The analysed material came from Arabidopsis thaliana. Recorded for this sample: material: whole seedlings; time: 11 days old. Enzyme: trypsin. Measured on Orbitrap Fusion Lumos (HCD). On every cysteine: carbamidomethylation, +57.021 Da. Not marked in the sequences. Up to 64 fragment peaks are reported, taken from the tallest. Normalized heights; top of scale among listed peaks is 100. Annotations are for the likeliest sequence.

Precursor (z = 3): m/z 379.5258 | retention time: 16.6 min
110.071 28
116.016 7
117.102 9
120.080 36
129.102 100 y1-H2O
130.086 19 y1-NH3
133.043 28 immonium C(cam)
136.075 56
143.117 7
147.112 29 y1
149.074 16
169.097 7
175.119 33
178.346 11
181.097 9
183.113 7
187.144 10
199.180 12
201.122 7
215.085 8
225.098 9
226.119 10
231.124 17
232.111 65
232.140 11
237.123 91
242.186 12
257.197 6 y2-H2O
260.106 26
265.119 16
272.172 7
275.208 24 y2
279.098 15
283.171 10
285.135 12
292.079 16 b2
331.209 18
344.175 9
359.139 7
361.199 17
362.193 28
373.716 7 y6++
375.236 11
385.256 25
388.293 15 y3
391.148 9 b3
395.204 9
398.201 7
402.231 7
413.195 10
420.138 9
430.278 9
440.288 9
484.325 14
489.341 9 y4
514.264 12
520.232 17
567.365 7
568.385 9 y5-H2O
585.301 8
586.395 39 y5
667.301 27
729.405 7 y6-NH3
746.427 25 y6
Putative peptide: MCVCPTLKK [confident, 99%]
PTMs: only the fixed ones; Chemical formula: C47H85N13O13S3; Error: +0.3 ppm; Cleavages seen: 7 of 8; From protein: 2S seed storage protein 5 (SESA5, Q9FH31); Residues: 112-120; Protein's organism: Arabidopsis thaliana; Order not fixed by the main ion series: M1-C2